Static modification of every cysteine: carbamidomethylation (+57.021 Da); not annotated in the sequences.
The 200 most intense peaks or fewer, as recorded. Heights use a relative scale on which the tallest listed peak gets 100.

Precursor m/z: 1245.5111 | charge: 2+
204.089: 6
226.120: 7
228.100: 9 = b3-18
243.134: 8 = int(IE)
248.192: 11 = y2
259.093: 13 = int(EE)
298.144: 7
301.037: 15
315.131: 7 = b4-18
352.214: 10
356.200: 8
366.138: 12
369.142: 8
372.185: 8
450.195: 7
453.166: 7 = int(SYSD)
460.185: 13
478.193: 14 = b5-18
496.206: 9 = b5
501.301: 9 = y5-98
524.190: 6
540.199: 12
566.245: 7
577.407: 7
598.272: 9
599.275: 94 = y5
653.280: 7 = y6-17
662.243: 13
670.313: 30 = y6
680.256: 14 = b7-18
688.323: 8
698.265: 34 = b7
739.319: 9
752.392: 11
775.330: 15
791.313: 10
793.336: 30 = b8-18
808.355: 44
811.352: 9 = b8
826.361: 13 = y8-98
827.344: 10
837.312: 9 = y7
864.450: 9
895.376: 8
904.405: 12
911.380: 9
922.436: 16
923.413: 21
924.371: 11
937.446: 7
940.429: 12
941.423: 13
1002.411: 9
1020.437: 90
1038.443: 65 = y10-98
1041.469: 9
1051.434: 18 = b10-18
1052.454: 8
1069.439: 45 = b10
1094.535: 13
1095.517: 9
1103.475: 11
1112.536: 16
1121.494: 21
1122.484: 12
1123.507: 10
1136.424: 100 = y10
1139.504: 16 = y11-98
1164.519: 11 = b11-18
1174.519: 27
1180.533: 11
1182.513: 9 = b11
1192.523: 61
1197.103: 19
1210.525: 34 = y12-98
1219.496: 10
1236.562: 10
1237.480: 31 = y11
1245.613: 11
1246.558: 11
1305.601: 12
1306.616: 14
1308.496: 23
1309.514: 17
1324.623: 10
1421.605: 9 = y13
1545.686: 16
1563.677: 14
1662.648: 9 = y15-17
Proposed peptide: SASSYSDIEEIATPDSS(+79.97)APSS(+79.97)PK(+4.03)
Confidence in the match: 80%
Close rivals: SASSYSDIEEIATPDSS(+79.97)APS(+79.97)SPK(+4.03), 10%; SASSYSDIEEIATPDS(+79.97)SAPSS(+79.97)PK(+4.03), 5%
From protein: Neuron navigator 1 (NAV1, Q8NEY1)
Location: 1233-1255

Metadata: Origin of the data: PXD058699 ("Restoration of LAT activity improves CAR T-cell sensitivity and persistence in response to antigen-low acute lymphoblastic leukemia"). The analysed material came from Homo sapiens. The study asks why CD22BBz CAR T-cells respond poorly to antigen-low leukemia, using SILAC phosphoproteomics. CD22BBz CAR Jurkat cells were co-incubated for 15 minutes with NALM6 cells expressing wild-type or low CD22. Heavy and light CAR-Jurkat cells were mixed per replicate, with label-flip in two of four replicates. The enzyme used for digestion was trypsin. Acquisition was done on Q Exactive HF-X. These are deconvoluted peaks, so an ion of higher charge, the precursor included, can appear at its 1+ m/z.